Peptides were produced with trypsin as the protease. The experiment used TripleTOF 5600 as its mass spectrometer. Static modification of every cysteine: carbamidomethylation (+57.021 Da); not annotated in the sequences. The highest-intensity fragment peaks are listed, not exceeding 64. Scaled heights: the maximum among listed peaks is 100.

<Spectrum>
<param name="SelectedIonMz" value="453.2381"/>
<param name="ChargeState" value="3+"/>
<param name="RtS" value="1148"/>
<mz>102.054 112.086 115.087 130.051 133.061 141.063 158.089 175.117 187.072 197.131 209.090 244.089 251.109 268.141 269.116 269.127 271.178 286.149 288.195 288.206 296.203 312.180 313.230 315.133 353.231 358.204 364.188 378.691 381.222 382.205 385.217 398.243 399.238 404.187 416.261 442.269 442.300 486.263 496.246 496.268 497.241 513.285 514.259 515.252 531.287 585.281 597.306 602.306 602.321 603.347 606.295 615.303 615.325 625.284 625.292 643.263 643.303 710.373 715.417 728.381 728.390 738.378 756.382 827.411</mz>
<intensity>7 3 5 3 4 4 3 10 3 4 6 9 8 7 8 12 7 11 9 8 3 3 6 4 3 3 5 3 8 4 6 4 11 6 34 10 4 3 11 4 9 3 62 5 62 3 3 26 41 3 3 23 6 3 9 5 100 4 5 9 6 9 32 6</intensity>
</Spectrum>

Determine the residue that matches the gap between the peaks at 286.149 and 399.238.
Delta = 113.089; match: leucine or isoleucine (L/I) (residue mass 113.084).

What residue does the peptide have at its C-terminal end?
Arginine (R).

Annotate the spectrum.
a1+ (102.054), imm R-NH3 (112.086), y1-NH3+ (158.089), y1+ (175.117), int(AD) (187.072), int(DQ) (244.089), b2-H2O+ (268.141), b2-NH3+ (269.127), y2-NH3+ (271.178), b2+ (286.149), y2+ (288.206), int(ADQ) (315.133), y6++ (358.204), b6++ (378.691), b3-H2O+ (381.222), b3-NH3+ (382.205), int(RLD) (385.217), y3-H2O+ (398.243), b3+ (399.238), y3+ (416.261), a4+ (486.263), b4-H2O+ (496.246), b4-NH3+ (497.241), y4-H2O+ (513.285), b4+ (514.259), y4+ (531.287), y5-NH3+ (585.281), y5+ (602.321), a5+ (615.303), b5-H2O+ (625.292), b5+ (643.303), y6+ (715.417), a6+ (728.390), b6-H2O+ (738.378), b6+ (756.382), b7+ (827.411)

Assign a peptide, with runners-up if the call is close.
#1 ERLDELADQLR (0.99)